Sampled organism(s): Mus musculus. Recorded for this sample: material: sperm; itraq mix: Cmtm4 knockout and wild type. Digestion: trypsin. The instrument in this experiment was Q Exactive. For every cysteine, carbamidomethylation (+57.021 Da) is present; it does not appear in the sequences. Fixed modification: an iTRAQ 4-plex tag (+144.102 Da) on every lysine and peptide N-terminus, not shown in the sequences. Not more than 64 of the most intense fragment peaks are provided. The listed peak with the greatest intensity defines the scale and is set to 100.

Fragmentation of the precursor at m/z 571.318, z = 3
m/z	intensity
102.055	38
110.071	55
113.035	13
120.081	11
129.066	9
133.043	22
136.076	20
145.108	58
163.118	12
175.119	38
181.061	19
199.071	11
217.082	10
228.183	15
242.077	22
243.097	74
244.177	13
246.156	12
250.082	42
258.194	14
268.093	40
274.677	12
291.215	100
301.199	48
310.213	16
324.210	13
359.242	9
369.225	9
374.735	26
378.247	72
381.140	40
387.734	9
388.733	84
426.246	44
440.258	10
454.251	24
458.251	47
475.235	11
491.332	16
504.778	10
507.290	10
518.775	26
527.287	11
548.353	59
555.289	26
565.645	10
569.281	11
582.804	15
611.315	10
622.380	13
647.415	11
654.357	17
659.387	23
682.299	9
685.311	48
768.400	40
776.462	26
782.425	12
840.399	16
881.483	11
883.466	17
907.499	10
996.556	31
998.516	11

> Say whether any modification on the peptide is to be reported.
Negative.

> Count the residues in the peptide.
Residue count: 11.

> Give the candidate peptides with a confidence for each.
1. MKVEMEQGLSK: 99%

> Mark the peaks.
E immonium (102.055), whole tag (145.108), b_2++ (274.677), y_1 (291.215), b_3++ (324.210), y_2 (378.247), b_4++ (388.733), b_5++ (454.251), y_3 (491.332), b_6++ (518.775), b_2 (548.353), precursor-NH3+++ (565.645), b_7++ (582.804), b_8++ (611.315), b_3 (647.415), y_5-NH3 (659.387), b_4 (776.462), b_5 (907.499)

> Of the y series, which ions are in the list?
y1, y2 and y3.

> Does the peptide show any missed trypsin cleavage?
1 altogether: after K2.

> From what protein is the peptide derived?
Hexokinase-2 (Hk2, O08528), residues 491 to 501.